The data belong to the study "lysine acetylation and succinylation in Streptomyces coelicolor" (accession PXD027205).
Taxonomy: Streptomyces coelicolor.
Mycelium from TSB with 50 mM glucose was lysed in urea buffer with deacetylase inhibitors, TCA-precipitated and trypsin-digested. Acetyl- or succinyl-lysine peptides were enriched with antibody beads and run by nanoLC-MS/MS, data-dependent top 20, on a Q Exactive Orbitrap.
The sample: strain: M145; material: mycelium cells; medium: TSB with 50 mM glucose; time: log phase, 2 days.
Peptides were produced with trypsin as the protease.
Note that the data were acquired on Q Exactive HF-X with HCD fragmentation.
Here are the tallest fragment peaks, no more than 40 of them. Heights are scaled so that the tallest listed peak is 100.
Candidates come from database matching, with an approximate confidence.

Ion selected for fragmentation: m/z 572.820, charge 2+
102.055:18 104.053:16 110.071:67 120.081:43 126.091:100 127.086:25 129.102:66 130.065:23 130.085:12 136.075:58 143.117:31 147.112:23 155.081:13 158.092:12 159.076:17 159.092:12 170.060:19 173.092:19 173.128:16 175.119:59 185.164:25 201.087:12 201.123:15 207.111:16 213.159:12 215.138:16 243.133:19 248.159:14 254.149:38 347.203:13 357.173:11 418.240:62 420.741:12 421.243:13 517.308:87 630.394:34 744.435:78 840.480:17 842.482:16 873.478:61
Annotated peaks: E immonium (102.055); y1-17 (158.092); b2 (159.076); y1 (175.119); b3-18 (254.149); y3 (347.203); internal-LEN (357.173); y4 (418.240); y5 (517.308); y6 (630.394); y7 (744.435); y8 (873.478)
Peptide candidates:
1. ASLENLVATAR (confidence 0.99)
Mods: none
Molecular formula: C48H85N15O17
Theoretical neutral mass: 1143.6248 Da
Cleavages seen: 8 of 10
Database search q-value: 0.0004
Protein match: 5-methyltetrahydropteroyltriglutamate--homocysteine methyltransferase (metE, Q93J59)
Taxon: Streptomyces coelicolor